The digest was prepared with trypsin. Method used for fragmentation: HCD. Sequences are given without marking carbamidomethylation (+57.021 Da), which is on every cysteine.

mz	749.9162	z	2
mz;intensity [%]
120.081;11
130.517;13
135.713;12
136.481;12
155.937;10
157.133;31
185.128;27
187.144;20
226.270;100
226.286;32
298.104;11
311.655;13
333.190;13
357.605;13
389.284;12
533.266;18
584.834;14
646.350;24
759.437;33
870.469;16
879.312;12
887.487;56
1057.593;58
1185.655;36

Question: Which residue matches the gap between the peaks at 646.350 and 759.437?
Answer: The peaks are 113.087 apart, matching leucine or isoleucine (L/I) with residue mass 113.084.

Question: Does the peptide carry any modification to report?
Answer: None.

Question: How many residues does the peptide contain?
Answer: Number of residues: 14.

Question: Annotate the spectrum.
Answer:
333.190: y3
533.266: y5
646.350: y6
759.437: y7
887.487: y8
1057.593: y10
1185.655: y11
185.128: b2
870.469: y8-NH3
157.133: a2

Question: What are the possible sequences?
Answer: ALEQGIQLLEAASR
Confidence: confident, 99%

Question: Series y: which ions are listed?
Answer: y3, y5, y6, y7, y8, y10 and y11.

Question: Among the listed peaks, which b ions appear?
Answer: b2.

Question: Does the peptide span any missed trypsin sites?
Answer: No, none.

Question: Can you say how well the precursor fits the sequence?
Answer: Theoretical m/z = 749.9148, thus error = +1.8 ppm.